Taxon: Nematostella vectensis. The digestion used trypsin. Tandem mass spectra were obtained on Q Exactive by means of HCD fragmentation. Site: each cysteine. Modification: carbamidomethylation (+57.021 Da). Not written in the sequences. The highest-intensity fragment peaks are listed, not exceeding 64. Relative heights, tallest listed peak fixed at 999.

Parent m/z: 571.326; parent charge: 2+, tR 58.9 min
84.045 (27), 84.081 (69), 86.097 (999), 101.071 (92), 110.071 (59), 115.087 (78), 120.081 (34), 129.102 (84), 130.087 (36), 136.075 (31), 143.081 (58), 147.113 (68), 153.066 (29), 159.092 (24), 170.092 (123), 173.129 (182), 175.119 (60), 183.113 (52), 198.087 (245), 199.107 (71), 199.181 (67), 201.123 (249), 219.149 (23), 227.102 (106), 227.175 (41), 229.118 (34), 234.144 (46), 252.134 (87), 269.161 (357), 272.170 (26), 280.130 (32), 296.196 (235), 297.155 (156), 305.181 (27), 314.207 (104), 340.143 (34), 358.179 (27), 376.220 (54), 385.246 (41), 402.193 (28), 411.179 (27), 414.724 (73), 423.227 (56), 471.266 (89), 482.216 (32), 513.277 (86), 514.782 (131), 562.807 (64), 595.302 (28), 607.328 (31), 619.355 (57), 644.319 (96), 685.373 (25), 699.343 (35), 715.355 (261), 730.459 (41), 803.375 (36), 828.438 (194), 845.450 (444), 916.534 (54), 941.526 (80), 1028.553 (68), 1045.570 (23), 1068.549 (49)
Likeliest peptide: ISLLAMHAASK - very high, 99%
Mods: none; Elemental formula: C50H88N14O14S; Monoisotopic mass: 1140.6325 Da; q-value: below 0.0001; Protein match: Uncharacterized protein (NEMVEDRAFT_v1g242245, A7S1R9); Position in protein: 200-210; Observed mass: 1140.637 Da
Assigned peaks: 84.081 imm K-NH3; 86.097 imm L/I; 110.071 imm H; 115.087 AA-CO internal; 129.102 y1-H2O; 130.087 y1-NH3; 143.081 AA internal; 147.113 y1; 173.129 a2; 183.113 b2-H2O; 199.181 LL-CO internal; 201.123 b2; 227.175 LL internal; 234.144 y2; 296.196 b3-H2O; 305.181 y3; 314.207 b3; 340.143 AMH internal; 358.179 y7^2; 376.220 y4; 385.246 SLLA internal; 411.179 AMHA internal; 414.724 y8^2; 471.266 y9^2; 513.277 y5; 514.782 y10^2; 562.807 precursor-NH3^2; 644.319 y6; 715.355 y7; 828.438 y8; 941.526 y9; 1028.553 y10